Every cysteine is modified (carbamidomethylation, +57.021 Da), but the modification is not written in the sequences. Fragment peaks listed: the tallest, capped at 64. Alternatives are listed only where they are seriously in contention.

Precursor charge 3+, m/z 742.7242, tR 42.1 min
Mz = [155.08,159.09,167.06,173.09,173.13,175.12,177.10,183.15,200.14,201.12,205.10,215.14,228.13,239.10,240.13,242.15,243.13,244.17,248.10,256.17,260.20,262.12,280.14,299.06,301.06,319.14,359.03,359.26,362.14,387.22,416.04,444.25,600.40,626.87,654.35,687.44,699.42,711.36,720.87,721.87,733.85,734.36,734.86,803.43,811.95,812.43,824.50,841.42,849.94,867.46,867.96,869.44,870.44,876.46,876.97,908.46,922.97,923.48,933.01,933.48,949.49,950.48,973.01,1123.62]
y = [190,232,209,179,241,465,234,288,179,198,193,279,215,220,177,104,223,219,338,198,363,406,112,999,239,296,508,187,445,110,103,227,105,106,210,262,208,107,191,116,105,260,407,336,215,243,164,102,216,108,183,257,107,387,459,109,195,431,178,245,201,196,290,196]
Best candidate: [+43.0058]-GFNLEELEKNNAHSIQVLK (0.75); something unlisted (0.25)
Ion assignments: 876.97 y15²⁺ M+1; 362.14 b3; 876.46 y15²⁺; 260.20 y2; 248.10 b2; 803.43 y14-NH3²⁺; 687.44 y6; 244.17 y4²⁺; 811.95 y14²⁺; 1123.62 y10; 359.26 y3; 867.96 y15-NH3²⁺; 933.01 y16²⁺; 824.50 y7; 867.46 y15-H2O²⁺; 870.44 b15²⁺; 600.40 y5

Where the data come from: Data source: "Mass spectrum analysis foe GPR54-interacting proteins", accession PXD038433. The biological source of the sample is Mus musculus. Conditions of this sample: strain: RAW264.7; material: macrophage cell line whole-cell lysate; time: 20 minutes; extract: anti-Gpr54 immunoprecipitation, on-bead tryptic digest. Peptides were generated by digestion with trypsin. Recorded with HCD fragmentation (instrument: Q Exactive).